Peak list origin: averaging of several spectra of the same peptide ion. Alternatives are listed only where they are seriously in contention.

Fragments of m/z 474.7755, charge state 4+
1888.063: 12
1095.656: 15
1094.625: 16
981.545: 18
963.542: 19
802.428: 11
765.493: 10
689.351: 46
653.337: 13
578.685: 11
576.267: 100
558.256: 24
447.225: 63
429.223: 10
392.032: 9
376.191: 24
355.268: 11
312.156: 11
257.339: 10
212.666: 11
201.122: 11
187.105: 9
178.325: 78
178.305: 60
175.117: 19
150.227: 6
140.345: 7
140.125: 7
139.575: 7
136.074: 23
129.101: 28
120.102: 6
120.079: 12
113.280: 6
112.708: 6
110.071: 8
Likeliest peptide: LKLPVDVESLLIEASNR
Confidence: 0.99
Not ruled out: none in contention
Elemental formula: C84H146N22O27
Calculated monoisotopic mass: 1895.0728 Da
Bonds covered: 9 of 16
Organism: Escherichia coli
Peak assignments: 175.117 y(1), 201.122 internal-SL, 312.156 internal-PVD, 355.268 b(3), 376.191 y(3), 429.223 y(4)-H2O, 447.225 y(4), 558.256 y(5)-H2O, 576.267 y(5), 689.351 y(6), 765.493 b(7), 802.428 y(7), 963.542 b(9)-H2O, 981.545 b(9), 1094.625 b(10)

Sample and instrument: Derived from Escherichia coli. Method used for fragmentation: HCD.